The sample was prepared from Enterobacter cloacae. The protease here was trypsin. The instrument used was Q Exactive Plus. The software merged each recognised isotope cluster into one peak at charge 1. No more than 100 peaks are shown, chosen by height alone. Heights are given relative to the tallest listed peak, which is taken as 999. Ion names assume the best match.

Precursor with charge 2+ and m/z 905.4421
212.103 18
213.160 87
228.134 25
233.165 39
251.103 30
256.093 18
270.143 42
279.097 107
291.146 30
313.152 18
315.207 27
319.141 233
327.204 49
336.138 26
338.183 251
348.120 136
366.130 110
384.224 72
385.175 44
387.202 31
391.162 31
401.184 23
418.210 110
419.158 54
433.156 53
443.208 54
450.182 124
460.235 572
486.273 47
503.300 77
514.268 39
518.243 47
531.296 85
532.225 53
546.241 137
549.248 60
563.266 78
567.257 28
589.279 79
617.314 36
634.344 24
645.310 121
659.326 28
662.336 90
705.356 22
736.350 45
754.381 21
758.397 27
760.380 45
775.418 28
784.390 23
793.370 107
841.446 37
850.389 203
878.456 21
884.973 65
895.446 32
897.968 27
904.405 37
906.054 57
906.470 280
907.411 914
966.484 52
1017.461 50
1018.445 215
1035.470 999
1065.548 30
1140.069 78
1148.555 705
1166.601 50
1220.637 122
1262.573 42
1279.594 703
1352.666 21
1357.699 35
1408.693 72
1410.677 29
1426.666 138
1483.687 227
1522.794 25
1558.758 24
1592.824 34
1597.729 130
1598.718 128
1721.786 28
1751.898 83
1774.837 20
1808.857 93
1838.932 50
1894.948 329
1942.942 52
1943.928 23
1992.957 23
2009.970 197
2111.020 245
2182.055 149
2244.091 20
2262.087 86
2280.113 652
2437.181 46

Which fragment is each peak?
460.24: y4, 589.28: y5, 736.35: y6, 793.37: y7, 850.39: y8, 907.41: y9, 1035.47: y10, 518.24: y10++, 1148.56: y11, 1279.59: y12, 1426.67: y13, 1483.69: y14, 1597.73: y15, 213.16: b2, 327.20: b3, 384.22: b4, 531.30: b5, 662.34: b6, 775.42: b7, 443.21: y4-NH3, 1017.46: y10-H2O, 1018.45: y10-NH3, 1262.57: y12-NH3, 514.27: b5-NH3, 645.31: b6-NH3, 758.40: b7-NH3, 503.30: a5, 634.34: a6, 228.13: internal IN, 319.14: internal NGF, 336.14: internal GFM, 391.16: internal GGFE, 450.18: internal NGFM, 1598.72: y15 isotope

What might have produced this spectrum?
VINGFMIQGGGFEPGMR (99%)

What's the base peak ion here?
m/z 1035.470 is y10: the last 10 residues (QGGGFEPGMR), charge 1+.

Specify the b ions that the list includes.
b2, b3, b4, b5, b6 and b7.

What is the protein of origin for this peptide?
Peptidyl-prolyl cis-trans isomerase (ppiB, A0A157JGN9), residues 44 to 60.